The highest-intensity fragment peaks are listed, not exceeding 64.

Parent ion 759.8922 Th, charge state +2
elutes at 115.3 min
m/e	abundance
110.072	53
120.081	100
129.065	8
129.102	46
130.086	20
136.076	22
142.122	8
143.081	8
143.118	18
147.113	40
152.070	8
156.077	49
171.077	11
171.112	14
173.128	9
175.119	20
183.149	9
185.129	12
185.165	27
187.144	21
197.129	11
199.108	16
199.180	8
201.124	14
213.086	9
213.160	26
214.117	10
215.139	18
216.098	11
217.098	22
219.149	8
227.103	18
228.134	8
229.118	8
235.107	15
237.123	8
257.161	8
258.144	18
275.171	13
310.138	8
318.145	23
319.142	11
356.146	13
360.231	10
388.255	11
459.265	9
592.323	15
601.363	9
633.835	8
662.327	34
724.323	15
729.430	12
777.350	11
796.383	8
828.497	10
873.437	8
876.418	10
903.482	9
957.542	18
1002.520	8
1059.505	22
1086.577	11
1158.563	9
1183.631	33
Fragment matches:
147.113 y1
275.171 y2
388.255 y3
601.363 y5
729.430 y6
828.497 y7
957.542 y8
1086.577 y9
1183.631 y10
592.323 y10++
235.107 b2
129.102 y1-H2O
130.086 y1-NH3
257.161 y2-H2O
258.144 y2-NH3
633.835 y11-H2O++
217.098 b2-H2O
318.145 b3-H2O
356.146 internal PEE
120.081 imm(F)
Possible peptides:
- FSTPEEVQNVLQK, 0.99
Modifications: none | Calculated monoisotopic mass: 1517.7726 Da | Precursor mass error: -1.8 ppm | Matched intensity: 41% | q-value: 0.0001 | From protein: SRA stem-loop interacting RNA binding protein (H0ZQ18) | Taxon: Taeniopygia guttata | Neutral mass: 1517.770 Da

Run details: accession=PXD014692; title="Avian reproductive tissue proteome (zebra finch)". Sample organism: Taeniopygia guttata. Sample conditions: run type: fraction series; extract: RIPA buffer protein extract, SDS-PAGE in-gel tryptic digest. The digesting enzyme was trypsin. The instrument was Q Exactive, and the fragmentation method was HCD.